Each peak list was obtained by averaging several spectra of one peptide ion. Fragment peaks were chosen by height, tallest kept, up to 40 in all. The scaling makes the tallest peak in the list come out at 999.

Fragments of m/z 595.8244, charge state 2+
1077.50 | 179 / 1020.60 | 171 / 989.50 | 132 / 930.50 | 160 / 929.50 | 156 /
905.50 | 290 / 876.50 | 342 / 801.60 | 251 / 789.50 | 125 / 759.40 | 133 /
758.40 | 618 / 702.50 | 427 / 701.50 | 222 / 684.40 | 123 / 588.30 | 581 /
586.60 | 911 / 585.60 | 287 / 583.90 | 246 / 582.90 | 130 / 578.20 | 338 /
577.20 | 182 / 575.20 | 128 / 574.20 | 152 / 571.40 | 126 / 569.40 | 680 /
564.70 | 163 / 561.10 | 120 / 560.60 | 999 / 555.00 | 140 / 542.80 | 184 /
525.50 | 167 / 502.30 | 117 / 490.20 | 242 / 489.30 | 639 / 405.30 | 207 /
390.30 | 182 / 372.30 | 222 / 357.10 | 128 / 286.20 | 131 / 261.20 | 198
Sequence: IGDFGLVVENK, 99%
Intensity explained: 53%; Protein match: Eukaryotic translation initiation factor 2-alpha kinase 2 (hri2, Q9UTE5); Residues: 455-465; Taxon: Schizosaccharomyces pombe
Identified fragments:
261.20 → y2+
390.30 → y3+
489.30 → y4+
588.30 → y5+
701.50 → y6+
758.40 → y7+
905.50 → y8+
1020.60 → y9+
1077.50 → y10+
286.20 → b3+
702.50 → b7+
801.60 → b8+
930.50 → b9+
372.30 → y3-H2O+
571.40 → y5-NH3+
405.30 → a4+
684.40 → b7-H2O+ or y6-NH3+
586.60 → prec-H2O++
759.40 → y7+ M+1

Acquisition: This one is from Schizosaccharomyces pombe. Fragmentation technique: CID. Expect fragment mass errors of up to 0.5 m/z.